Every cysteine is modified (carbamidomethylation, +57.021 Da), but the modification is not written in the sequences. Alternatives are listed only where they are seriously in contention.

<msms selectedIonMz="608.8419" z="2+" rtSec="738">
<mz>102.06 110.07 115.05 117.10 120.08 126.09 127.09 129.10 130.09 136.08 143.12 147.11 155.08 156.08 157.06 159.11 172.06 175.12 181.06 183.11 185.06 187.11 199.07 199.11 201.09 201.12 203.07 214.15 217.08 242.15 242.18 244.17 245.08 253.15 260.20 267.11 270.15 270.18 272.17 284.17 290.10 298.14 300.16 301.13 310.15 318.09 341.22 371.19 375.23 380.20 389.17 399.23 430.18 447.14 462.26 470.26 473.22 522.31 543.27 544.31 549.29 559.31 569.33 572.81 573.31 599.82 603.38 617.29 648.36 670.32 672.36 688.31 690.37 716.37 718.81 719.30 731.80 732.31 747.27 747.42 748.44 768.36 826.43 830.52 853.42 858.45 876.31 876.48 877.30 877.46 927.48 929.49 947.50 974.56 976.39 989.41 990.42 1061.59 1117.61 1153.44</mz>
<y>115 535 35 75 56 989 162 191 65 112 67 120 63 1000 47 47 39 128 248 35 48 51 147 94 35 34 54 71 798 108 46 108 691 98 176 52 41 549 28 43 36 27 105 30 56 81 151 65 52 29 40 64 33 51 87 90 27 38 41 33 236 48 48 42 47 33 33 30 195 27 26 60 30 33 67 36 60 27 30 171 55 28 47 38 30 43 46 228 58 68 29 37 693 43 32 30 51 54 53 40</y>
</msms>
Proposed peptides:
1. VK[Acetyl]AEVVSSDLK (near certain, 99%)
Formula: C53H93N13O19
Calculated mass: 1215.6711 Da
Mass error: -1.5 ppm
Bond coverage: 10 of 10
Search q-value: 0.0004
Protein: 3-dehydroquinate synthase (aroB, Q9KXQ6)
Protein positions: 229-239
Residues the ladder does not order: none
Peak identities: imm. E at 102.06, imm. K(ac)-NH3 at 126.09, y(1)-H2O+ at 129.10, y(1)-NH3+ at 130.09, imm. K(ac) at 143.12, y(1)+ at 147.11, a(2)+ at 242.18, b(2)-NH3+ at 253.15, y(2)+ at 260.20, b(2)+ at 270.18, internal-SSD at 290.10, internal-AEV at 300.16, b(3)+ at 341.22, internal-K[Acetyl]AE at 371.19, y(3)+ at 375.23, internal-VSSD at 389.17, internal-AEVV at 399.23, y(4)+ at 462.26, b(4)+ at 470.26, y(5)+ at 549.29, y(10)++ at 559.31, b(5)+ at 569.33, y(6)+ at 648.36, y(7)+ at 747.42, y(8)-H2O+ at 858.45, y(9)-H2O+ at 929.49, y(9)+ at 947.50, y(10)+ at 1117.61

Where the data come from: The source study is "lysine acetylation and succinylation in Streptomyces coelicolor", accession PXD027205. Sample origin: Streptomyces coelicolor. Experimental condition: strain: M145; material: mycelium cells; medium: TSB with 50 mM glucose; time: log phase, 2 days. Digestion of the proteins employed trypsin. The instrument in this experiment was Q Exactive HF-X; ions were fragmented by HCD.